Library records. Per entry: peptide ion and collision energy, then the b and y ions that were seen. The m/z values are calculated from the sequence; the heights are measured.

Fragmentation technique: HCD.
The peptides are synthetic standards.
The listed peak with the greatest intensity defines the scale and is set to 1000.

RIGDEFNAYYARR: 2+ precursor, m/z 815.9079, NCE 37
```text
175.12 1000 = y1
270.19 28 = b2
442.24 577 = b4
452.22 29 = b8++
571.28 96 = b5
595.29 45 = y9++
718.35 38 = b6
728.38 32 = y5
728.85 166 = b12++
737.86 746 = y12++
832.39 51 = b7
903.43 92 = b8
1060.53 29 = y8
1066.50 82 = b9
1189.57 70 = y9
1229.56 69 = b10
1300.60 88 = b11
1456.70 74 = b12
```

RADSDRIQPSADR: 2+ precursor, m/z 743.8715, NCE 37
```text
175.12 1000 = y1
343.17 381 = b3
545.23 344 = b5
630.30 78 = y11++
656.82 419 = b12++
665.82 161 = y12++
786.41 105 = y7
942.51 53 = y8
1126.56 83 = b10
1312.62 75 = b12
```

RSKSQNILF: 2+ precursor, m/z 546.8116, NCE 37
```text
166.09 335 = y1
244.14 178 = b2
279.17 371 = y2
294.17 79 = b5++
351.19 343 = b6++
372.24 116 = b3
407.73 832 = b7++
459.27 141 = b4
464.27 100 = b8++
587.33 401 = b5
701.37 1000 = b6
814.45 841 = b7
927.54 109 = b8
```

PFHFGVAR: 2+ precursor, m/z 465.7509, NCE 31
```text
175.12 73 = y1
245.13 69 = b2
246.16 19 = y2
343.69 1000 = y6++
345.22 18 = y3
382.19 154 = b3
402.25 334 = y4
417.22 219 = y7++
529.26 16 = b4
549.31 649 = y5
586.28 8 = b5
685.35 8 = b6
686.37 410 = y6
756.38 5 = b7
833.44 116 = y7
```

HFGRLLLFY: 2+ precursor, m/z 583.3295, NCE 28
```text
182.08 200 = y1
249.63 6 = b4++
285.13 372 = b2
306.17 12 = b5++
329.15 296 = y2
342.16 5 = b3
362.72 180 = b6++
419.26 653 = b7++
442.23 25 = y3
492.79 1000 = b8++
498.26 19 = b4
514.80 8 = y8++
555.32 6 = y4
611.34 22 = b5
724.43 163 = b6
824.50 9 = y6
837.51 459 = b7
881.52 631 = y7
984.58 183 = b8
1028.59 696 = y8
```

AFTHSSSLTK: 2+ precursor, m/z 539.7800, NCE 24
```text
147.11 134 = y1
219.11 202 = b2
248.16 122 = y2
320.16 96 = b3
361.24 13 = y3
380.20 336 = y7++
416.20 5 = b8++
430.73 1000 = y8++
448.28 25 = y4
457.22 98 = b4
466.73 21 = b9++
504.26 254 = y9++
535.31 93 = y5
544.25 57 = b5
622.34 319 = y6
631.28 16 = b6
718.32 27 = b7
759.40 252 = y7
831.40 64 = b8
860.45 293 = y8
932.45 79 = b9
1007.52 5 = y9
```